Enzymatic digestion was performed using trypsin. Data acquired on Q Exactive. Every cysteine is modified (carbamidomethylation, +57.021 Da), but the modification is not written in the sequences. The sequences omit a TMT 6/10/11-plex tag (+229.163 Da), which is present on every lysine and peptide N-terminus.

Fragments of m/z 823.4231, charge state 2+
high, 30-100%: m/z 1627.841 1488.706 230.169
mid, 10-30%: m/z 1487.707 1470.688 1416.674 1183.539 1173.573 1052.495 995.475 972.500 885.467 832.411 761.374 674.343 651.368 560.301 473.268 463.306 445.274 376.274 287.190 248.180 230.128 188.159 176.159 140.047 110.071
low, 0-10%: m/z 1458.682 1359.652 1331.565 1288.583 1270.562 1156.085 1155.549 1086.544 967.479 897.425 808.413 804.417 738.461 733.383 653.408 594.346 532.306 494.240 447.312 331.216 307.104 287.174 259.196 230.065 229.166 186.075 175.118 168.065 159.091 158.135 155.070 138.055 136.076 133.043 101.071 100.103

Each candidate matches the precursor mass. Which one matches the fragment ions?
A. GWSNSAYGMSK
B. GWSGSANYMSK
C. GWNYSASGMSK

A, that is, GWSNSAYGMSK.

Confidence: 99%
Fragment annotation: {"376.274": "y1", "463.306": "y2", "594.346": "y3", "651.368": "y4", "885.467": "y6", "972.500": "y7", "1086.544": "y8", "1173.573": "y9", "1359.652": "y10", "287.190": "b1", "473.268": "b2", "560.301": "b3", "674.343": "b4", "761.374": "b5", "832.411": "b6", "995.475": "b7", "1052.495": "b8", "1183.539": "b9", "1270.562": "b10", "259.196": "a1", "445.274": "a2", "532.306": "a3", "733.383": "a5", "804.417": "a6", "967.479": "a7", "136.076": "immonium Y", "159.091": "immonium W", "230.169": "tag ion"}